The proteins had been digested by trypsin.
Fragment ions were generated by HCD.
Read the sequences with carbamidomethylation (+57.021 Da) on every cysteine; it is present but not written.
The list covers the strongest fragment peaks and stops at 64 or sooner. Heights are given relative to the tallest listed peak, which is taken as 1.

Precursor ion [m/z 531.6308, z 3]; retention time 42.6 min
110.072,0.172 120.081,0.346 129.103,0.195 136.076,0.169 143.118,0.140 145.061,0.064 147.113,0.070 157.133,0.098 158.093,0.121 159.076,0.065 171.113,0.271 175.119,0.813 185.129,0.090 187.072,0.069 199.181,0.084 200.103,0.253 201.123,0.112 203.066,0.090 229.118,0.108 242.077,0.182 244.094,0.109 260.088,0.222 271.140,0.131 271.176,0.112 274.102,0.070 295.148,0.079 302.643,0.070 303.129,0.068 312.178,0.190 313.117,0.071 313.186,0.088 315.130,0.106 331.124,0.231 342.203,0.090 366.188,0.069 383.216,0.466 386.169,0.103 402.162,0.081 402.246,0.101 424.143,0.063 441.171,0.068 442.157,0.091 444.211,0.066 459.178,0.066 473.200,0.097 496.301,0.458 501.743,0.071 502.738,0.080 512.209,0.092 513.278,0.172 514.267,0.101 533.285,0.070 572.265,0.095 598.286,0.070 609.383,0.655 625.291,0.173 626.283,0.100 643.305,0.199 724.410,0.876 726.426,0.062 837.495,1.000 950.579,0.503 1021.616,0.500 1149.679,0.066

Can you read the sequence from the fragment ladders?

Converting the precursor at m/z 531.6308 (3+) to neutral mass gives 1591.871 Da.

y fragments, read from the C-terminus, starting with one water and one proton (19.018):
y1 175.119: +156.101 = R
y2 312.178: +137.059 = H
y3 383.216: +71.038 = A
y4 496.301: +113.085 = L/I
y5 609.383: +113.082 = L/I
y6 724.410: +115.027 = D
y7 837.495: +113.085 = L/I
y8 950.579: +113.084 = L/I
y9 1021.616: +71.037 = A
y10 1149.679: +128.063 = Q
Step from the last y ion to MH+: 443.20 = a gap, left open

b series, read from the N-terminus, beginning at a proton (1.007):
b2 171.113: +170.106 = a mass that would fit A + V, or G + L/I
b? 444.211: +273.098 = a mass that would fit C(+57.02) + L/I, or S + W
b? 572.265: +128.054 = Q
b? 643.305: +71.040 = A

Putting the steps together: [170.106 Da][273.098 Da]QALLDLLAHR. This is not a full sequence. L is written for L/I.

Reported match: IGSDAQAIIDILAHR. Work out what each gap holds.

IG accounts for the 170.106 gap (calc. 170.106).
SDA accounts for the 273.098 gap (calc. 273.096).
Its calculated mass is 1591.868 Da, and the precursor gives 1591.871.

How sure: 99%
Peak labels:
H immonium: 110.072
a2: 143.118
internal GS: 145.061
internal AI-CO: 157.133
y1-NH3: 158.093
internal DA-CO: 159.076
b2: 171.113
y1: 175.119
internal AI: 185.129
internal DA: 187.072
internal AQ: 200.103
internal ID-CO: 201.123
internal SD: 203.066
internal ID: 229.118
internal GSD-H2O: 242.077
internal GSD: 260.088
internal AQA: 271.140
internal SDA: 274.102
y2-NH3: 295.148
y2: 312.178
internal QAI: 313.186
internal DAQ: 315.130
internal GSDA: 331.124
internal IID: 342.203
y3-NH3: 366.188
y3: 383.216
internal DAQA: 386.169
internal SDAQ: 402.162
b5: 444.211
y4: 496.301
b6: 572.265
y5: 609.383
b7-H2O: 625.291
b7-NH3: 626.283
b7: 643.305
y6: 724.410
y7: 837.495
y8: 950.579
y9: 1021.616
y10: 1149.679